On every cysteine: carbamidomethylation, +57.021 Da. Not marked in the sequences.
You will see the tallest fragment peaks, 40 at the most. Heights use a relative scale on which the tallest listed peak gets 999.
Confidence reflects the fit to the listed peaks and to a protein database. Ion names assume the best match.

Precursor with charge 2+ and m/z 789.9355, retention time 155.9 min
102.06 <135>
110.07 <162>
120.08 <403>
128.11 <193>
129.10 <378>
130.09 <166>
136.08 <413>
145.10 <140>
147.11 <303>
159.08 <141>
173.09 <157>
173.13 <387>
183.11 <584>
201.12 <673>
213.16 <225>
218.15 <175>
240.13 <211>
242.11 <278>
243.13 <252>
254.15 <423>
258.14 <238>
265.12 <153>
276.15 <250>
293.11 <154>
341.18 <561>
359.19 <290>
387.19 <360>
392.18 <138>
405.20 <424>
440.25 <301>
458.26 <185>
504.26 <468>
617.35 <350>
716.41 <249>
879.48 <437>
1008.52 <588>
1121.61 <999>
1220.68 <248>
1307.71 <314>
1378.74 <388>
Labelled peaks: 102.06 = immonium E | 129.10 = y1-18 | 130.09 = y1-17 | 136.08 = immonium Y | 145.10 = int TA-28 | 147.11 = y1 | 159.08 = int AS | 173.09 = int TA | 173.13 = a2 | 183.11 = b2-18 | 201.12 = b2 | 213.16 = int VL | 243.13 = int LE | 254.15 = b3-18 | 258.14 = y2-18 | 265.12 = int EY-28 | 276.15 = y2 | 293.11 = int EY | 341.18 = b4-18 | 359.19 = b4 | 387.19 = y3-18 | 392.18 = int EYV | 405.20 = y3 | 440.25 = y7^2+ | 458.26 = b5 | 504.26 = y4 | 617.35 = y5 | 716.41 = y6 | 879.48 = y7 | 1008.52 = y8 | 1121.61 = y9 | 1220.68 = y10 | 1307.71 = y11 | 1378.74 = y12
First choice: VTASVLEYVLVEEK - 0.99
Elemental formula: C72H119N15O24
Matched intensity: 89%
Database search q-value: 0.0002
Source protein: Hypoxia up-regulated protein 1 (Bm5992, A0A0H5SB56)
Position in protein: 295-308
Organism: Brugia malayi
Precursor neutral mass: 1577.856 Da
Residues the ladder does not order: V1-T2

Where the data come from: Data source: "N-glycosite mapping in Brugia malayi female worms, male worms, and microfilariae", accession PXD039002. The analysed material came from Brugia malayi. Experimental condition: material: whole worms; time: adult male; treatment: PNGase F deglycosylation in 18O water; extract: total tryptic peptides (no enrichment). Digestion was done with trypsin. Instrument for these spectra: Q Exactive.